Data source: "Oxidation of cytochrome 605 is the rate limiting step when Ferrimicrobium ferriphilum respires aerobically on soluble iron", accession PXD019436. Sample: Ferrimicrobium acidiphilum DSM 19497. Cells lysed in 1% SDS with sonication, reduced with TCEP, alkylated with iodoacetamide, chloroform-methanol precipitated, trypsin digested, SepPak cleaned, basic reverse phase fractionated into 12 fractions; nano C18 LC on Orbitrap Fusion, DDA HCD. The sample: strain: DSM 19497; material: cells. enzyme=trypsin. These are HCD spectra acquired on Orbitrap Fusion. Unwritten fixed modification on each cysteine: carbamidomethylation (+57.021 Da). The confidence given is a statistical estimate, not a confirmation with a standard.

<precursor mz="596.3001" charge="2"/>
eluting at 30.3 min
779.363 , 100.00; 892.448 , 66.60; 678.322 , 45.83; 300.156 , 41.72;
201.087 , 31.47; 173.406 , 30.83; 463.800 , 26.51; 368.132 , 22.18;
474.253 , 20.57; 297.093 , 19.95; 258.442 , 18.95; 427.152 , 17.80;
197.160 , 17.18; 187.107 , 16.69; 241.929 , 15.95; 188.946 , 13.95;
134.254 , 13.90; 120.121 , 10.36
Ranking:
* EAVLTAMEAEK 0.90
Mods: none; Molecular formula: C50H86N12O19S; Calculated monoisotopic mass: 1190.5853 Da; Precursor mass error: +0.3 ppm; Share of listed intensity explained: 54%; Bond coverage: 4 of 10; Species: Ferrimicrobium acidiphilum; Neutral mass: 1190.586 Da
Peak labels:
201.087: b2
300.156: b3
678.322: y6
779.363: y7
892.448: y8